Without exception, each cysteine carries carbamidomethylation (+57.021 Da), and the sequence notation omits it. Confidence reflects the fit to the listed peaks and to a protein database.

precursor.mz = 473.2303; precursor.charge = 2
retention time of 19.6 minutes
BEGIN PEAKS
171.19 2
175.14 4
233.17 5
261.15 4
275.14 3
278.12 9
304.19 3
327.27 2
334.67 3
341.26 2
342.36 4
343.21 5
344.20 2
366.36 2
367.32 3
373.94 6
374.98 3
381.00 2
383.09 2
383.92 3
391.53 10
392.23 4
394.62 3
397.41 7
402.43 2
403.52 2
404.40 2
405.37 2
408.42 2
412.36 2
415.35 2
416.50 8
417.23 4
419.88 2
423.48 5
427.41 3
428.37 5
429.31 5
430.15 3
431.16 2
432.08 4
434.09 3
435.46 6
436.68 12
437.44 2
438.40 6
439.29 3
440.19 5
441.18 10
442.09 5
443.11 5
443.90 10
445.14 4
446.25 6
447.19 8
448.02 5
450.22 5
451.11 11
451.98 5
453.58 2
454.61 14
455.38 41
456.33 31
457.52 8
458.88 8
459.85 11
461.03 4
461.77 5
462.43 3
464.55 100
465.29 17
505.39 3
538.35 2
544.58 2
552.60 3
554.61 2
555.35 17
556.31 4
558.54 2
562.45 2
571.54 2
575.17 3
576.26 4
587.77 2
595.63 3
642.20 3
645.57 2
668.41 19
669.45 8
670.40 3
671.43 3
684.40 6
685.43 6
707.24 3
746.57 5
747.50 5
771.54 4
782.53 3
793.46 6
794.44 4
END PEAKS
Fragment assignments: y1 +R at 175.14 | y2 +E at 304.19 | y3 +H at 441.18 | y4 +N at 555.35 | y5 +L at 668.41 | y6 +N at 782.53 | b2 +YN at 278.12 | b4 +LN at 505.39 | b2-NH3 at 261.15 | precursor-H2O 2+ at 464.55 | y4 isotope at 556.31 | y5 isotope at 669.45
Candidate sequences:
1. YNLNHER: high
Calculated mass: 944.4464 Da
Precursor mass error: -0.4 ppm
Matched intensity: 29%
Cleavages seen: 6 of 6
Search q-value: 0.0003
Order not fixed by the main ion series: none

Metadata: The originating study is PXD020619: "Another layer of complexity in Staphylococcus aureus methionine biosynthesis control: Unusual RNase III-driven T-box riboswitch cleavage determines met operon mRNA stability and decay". In terms of species, the sample is from Staphylococcus aureus subsp. aureus str. Newman. Proteolytic enzyme: trypsin. How were the ions fragmented? By CID. The fragment scans are low resolution (about ±0.5 m/z).